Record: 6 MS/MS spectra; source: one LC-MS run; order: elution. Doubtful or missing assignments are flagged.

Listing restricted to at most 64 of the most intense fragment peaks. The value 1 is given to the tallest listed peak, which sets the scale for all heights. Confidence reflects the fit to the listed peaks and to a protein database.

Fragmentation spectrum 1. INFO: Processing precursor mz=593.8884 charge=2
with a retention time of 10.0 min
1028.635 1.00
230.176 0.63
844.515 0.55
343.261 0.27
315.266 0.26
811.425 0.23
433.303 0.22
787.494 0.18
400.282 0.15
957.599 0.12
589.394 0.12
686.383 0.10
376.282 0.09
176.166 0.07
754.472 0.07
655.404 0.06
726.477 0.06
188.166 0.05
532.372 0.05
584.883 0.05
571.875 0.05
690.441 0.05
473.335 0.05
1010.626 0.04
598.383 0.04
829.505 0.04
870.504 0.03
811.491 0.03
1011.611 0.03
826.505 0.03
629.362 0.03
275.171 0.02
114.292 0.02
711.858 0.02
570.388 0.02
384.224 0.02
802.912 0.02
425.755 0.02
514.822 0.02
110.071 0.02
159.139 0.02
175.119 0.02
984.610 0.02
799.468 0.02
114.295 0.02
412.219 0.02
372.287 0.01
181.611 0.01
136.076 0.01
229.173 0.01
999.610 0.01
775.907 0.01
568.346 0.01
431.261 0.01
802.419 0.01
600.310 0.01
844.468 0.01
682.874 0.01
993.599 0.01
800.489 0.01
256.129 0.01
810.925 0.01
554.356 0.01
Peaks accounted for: 376.28 -> y1, 433.30 -> y2, 532.37 -> y3, 589.39 -> y4, 690.44 -> y5, 787.49 -> y6, 844.52 -> y7, 343.26 -> b1, 400.28 -> b2, 598.38 -> b4, 655.40 -> b5, 754.47 -> b6, 811.49 -> b7, 826.51 -> y7-H2O, 315.27 -> a1, 372.29 -> a2, 570.39 -> a4, 726.48 -> a6, 584.88 -> precursor-H2O²⁺
Assignment: (tmt)-IGPTGVGK(tmt)
Match probability: 0.50
Not ruled out: (tmt)-LGPTGVGK(tmt) 0.50
I/L variants: identical fragment masses.
Observed mass: 1185.762 Da

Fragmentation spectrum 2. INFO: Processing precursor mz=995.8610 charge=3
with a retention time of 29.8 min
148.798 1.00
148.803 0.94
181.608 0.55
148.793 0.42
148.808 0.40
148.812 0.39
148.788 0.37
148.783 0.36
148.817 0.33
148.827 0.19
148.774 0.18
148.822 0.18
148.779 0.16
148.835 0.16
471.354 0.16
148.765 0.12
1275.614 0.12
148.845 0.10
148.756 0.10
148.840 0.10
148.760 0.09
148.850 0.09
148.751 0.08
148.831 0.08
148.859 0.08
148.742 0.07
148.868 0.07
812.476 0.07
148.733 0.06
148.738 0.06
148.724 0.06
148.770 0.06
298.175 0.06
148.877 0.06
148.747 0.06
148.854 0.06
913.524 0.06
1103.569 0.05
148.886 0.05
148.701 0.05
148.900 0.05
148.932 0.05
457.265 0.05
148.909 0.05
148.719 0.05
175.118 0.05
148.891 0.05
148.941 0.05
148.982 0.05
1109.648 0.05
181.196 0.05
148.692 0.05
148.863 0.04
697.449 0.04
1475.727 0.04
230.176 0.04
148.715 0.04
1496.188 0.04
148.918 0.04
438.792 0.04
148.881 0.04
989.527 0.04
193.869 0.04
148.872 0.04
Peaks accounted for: 175.12 -> y1, 989.53 -> y9, 1103.57 -> y10, 1275.61 -> y12, 1475.73 -> y14, 471.35 -> b2, 697.45 -> b4, 812.48 -> b5, 913.52 -> b6, 457.27 -> b6²⁺, 1109.65 -> b8
Assignment: (tmt)-KLPEDTPVTAQTSIGDNGEIVESTVR
Match probability: 0.60
Not ruled out: K(tmt)LPEDTPVTAQTSIGDNGEIVESTVR 0.20; other 0.20
The peaks do not settle the modification site.
Observed mass: 2984.561 Da

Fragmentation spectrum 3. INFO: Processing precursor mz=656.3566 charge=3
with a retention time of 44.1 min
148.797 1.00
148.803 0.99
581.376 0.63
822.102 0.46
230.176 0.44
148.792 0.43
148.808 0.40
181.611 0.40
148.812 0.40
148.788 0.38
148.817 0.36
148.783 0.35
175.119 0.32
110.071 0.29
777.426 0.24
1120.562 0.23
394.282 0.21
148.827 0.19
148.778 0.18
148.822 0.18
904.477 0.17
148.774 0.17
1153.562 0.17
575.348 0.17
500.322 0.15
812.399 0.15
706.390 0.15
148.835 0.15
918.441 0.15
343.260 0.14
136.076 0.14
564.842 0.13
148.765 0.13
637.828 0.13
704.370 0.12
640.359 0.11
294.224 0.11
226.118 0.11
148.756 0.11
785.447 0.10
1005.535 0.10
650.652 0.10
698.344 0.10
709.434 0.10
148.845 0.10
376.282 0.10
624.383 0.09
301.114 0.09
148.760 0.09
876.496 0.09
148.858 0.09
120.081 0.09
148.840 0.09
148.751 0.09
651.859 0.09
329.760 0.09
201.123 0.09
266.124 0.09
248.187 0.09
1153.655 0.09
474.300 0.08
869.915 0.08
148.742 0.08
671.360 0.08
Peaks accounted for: 175.12 -> y1, 581.38 -> y5, 709.43 -> y6, 812.40 -> y14²⁺, 343.26 -> b1, 474.30 -> b2, 575.35 -> b3, 706.39 -> b4, 777.43 -> b5, 876.50 -> b6, 1005.54 -> b7, 1120.56 -> b8, 110.07 -> imm(H)
Assignment: (tmt)-IMTMAVEDHQPPLVR as its M+1 isotope
Match probability: 0.99
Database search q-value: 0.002; Protein: GTPase Der (der, P0A6P6); Residues: 387-401; Observed mass: 1966.048 Da (M+1 peak)

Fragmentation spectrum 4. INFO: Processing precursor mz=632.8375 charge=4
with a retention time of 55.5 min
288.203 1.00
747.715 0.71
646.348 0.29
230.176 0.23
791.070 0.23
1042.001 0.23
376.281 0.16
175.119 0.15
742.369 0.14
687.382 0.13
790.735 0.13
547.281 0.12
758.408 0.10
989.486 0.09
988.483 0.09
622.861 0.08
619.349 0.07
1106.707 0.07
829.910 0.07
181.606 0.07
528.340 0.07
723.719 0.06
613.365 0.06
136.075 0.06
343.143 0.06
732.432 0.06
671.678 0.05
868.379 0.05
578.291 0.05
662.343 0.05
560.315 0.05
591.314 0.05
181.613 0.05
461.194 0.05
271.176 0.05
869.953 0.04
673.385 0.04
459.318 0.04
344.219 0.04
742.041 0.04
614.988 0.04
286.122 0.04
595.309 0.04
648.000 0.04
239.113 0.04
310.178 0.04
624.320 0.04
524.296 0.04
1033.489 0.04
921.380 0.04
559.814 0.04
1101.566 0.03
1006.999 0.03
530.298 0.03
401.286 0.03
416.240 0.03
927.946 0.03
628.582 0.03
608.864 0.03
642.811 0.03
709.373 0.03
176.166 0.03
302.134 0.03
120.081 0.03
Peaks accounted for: none
Assignment: unidentified
Observed mass: 2527.321 Da

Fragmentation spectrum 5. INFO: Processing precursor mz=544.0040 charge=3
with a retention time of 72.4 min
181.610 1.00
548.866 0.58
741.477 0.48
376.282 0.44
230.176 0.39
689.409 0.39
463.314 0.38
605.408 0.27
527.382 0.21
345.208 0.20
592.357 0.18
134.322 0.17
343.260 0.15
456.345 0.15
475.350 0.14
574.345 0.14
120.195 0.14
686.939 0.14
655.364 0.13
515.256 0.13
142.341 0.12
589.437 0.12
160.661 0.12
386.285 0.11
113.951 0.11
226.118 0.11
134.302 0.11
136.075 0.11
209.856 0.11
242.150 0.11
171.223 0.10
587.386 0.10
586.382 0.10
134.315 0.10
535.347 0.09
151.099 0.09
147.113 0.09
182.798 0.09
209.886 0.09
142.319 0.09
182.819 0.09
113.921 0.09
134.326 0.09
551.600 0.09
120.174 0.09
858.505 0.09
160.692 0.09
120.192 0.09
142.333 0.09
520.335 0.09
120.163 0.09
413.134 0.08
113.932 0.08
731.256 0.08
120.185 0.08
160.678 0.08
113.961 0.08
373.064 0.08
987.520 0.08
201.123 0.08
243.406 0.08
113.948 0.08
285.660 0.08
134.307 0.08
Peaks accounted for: 376.28 -> y1, 463.31 -> y2, 592.36 -> y3, 689.41 -> y4, 345.21 -> y4²⁺, 343.26 -> b1, 456.35 -> b2, 527.38 -> b3, 741.48 -> b5, 574.35 -> y3-H2O, 987.52 -> y7-NH3
Assignment: (tmt)-LIAVDLSPESK(tmt)
Match probability: 0.99
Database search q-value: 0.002; Protein: Universal stress protein A (uspA, P0AED2); Residues: 7-17; Observed mass: 1628.990 Da

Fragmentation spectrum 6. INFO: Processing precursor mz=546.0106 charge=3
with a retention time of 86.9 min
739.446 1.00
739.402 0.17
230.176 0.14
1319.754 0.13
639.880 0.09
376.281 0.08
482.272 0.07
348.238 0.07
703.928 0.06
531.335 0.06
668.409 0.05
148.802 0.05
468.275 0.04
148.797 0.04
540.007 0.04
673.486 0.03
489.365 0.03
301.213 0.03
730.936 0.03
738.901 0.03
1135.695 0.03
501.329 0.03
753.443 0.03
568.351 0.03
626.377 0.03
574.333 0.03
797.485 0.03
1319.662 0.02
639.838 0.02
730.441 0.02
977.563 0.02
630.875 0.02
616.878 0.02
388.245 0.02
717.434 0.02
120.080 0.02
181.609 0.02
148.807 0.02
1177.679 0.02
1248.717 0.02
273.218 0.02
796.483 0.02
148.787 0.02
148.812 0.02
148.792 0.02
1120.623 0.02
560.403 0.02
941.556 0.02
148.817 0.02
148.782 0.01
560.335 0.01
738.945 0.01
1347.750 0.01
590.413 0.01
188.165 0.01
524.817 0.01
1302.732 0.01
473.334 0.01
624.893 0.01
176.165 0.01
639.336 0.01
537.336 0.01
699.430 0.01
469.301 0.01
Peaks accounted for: 376.28 -> y1, 489.37 -> y2, 560.40 -> y3, 673.49 -> y4, 469.30 -> y6²⁺, 1135.70 -> y8, 568.35 -> y8²⁺, 624.89 -> y9²⁺, 668.41 -> y10²⁺, 301.21 -> b1, 388.25 -> b2, 501.33 -> b3, 699.43 -> b5, 273.22 -> a1, 473.33 -> a3, 540.01 -> precursor-H2O³⁺
Assignment: (tmt)-ASLPTIELALK(tmt), carrying a sodium ion in place of a proton (+21.982 Da) at an undetermined site
Match probability: 0.40
Not ruled out: other 0.60
Observed mass: 1635.010 Da

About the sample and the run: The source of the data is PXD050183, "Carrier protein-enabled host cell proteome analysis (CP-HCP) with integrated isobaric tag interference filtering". The analysed material came from Escherichia coli. The sample: strain: DH5-alpha; material: cell lysate digest; medium: LB broth. Proteolysis was carried out with trypsin. Measured on Orbitrap Fusion (HCD).